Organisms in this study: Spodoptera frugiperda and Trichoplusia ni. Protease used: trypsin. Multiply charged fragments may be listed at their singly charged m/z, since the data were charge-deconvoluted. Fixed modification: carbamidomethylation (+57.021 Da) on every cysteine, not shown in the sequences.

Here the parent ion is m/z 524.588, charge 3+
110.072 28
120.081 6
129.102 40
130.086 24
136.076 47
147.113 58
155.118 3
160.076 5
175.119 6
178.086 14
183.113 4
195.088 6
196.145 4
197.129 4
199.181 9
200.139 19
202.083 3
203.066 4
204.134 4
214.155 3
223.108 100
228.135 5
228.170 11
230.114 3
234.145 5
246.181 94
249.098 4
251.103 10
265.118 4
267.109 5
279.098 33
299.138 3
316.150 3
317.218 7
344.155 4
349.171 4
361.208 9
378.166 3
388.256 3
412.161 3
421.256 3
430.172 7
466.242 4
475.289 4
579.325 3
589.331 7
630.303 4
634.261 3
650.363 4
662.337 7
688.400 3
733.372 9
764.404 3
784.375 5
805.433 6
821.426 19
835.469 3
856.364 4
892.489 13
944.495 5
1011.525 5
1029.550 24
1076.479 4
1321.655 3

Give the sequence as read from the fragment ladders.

The precursor m/z of 524.588 at charge 3+ translates to a neutral mass of 1570.742 Da.

With water plus a proton (19.018) as the starting point, the y ladder from the C-terminus reads:
y1 147.113: +128.095 = K
y2 246.181: +99.068 = V
y3 317.218: +71.037 = A
y4 388.256: +71.038 = A
y5 475.289: +87.033 = S
y6 589.331: +114.042 = N
y7 688.400: +99.069 = V
y8 835.469: +147.069 = F
y9 892.489: +57.020 = G
y10 1029.550: +137.061 = H
y12 1321.655: +292.105 = a mass that would fit E + Y
How far from the last y ion to MH+? 250.09 = a mass that would fit S + Y

Partial sequence: (250.09 Da)(292.105 Da)HGFVNSAAVK.

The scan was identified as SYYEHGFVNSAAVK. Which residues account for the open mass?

SY accounts for the 250.09 gap (calc. 250.095).
YE accounts for the 292.105 gap (calc. 292.106).
Its calculated mass is 1570.742 Da, and the precursor gives 1570.742.

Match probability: 99%
Assigned peaks:
| m/z | ion |
|---|---|
| 223.108 | a2 |
| 246.181 | y2 |
| 147.113 | y1 |
| 136.076 | imm Y |
| 129.102 | y1-H2O |
| 110.072 | imm H |
| 1029.550 | y10 |
| 130.086 | y1-NH3 |
| 892.489 | y9 |
| 228.170 | y2-H2O |
| 251.103 | b2 |
| 589.331 | y6 |
| 317.218 | y3 |
| 430.172 | int. YEH |
| 120.081 | imm F |
| 195.088 | int. HG |
| 267.109 | int. EH |
| 475.289 | y5 |
| 344.155 | int. NSAA |
| 249.098 | int. EH-H2O |
| 388.256 | y4 |
| 688.400 | y7 |
| 835.469 | y8 |
| 1321.655 | y12 |
| 202.083 | int. NS |
| 230.114 | int. SAA |
| 412.161 | int. YEH-H2O |